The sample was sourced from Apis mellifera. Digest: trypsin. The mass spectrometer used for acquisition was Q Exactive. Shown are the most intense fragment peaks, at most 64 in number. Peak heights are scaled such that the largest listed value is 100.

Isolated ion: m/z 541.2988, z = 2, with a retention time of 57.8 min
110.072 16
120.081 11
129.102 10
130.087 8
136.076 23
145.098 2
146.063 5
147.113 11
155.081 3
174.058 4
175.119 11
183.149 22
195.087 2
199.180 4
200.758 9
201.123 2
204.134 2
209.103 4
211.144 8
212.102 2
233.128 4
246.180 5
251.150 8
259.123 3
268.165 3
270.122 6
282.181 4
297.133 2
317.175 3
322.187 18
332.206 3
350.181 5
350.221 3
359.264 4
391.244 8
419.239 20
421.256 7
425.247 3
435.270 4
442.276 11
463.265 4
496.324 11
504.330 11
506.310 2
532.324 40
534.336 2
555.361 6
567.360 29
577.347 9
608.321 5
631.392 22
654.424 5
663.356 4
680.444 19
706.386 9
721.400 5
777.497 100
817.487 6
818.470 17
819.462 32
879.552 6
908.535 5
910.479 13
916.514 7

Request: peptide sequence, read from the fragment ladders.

A precursor at m/z 541.2988 with charge 2+ means a neutral mass of 1080.583 Da.

Start at 19.018 (water plus a proton) and follow the y series from the C-terminus:
y1 147.113: +128.095 = K
y2 246.180: +99.067 = V
y3 359.264: +113.084 = L/I
y4 496.324: +137.060 = H
y5 567.360: +71.036 = A
y6 680.444: +113.084 = L/I
y7 777.497: +97.053 = P
y8 908.535: +131.038 = M
What remains between the final y ion and the whole peptide (MH+)? 173.06 = M with the terminal +42.01

The peptide matched here is (+42.01)-MMPIAHLVK; its mass is calculated as 1080.582 Da. The steps do not tell L from I, so the letters chosen there are not shown by the ladders.

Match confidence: secure, 99%
Fragment matches: 147.113 -> y1; 246.180 -> y2; 359.264 -> y3; 496.324 -> y4; 567.360 -> y5; 680.444 -> y6; 777.497 -> y7; 908.535 -> y8; 174.058 -> b1; 129.102 -> y1-H2O; 130.087 -> y1-NH3; 146.063 -> a1; 282.181 -> int. PIA; 322.187 -> int. IAH; 419.239 -> int. PIAH; 421.256 -> int. AHLV; 435.270 -> int. IAHL; 532.324 -> int. PIAHL; 631.392 -> int. PIAHLV; 110.072 -> immonium H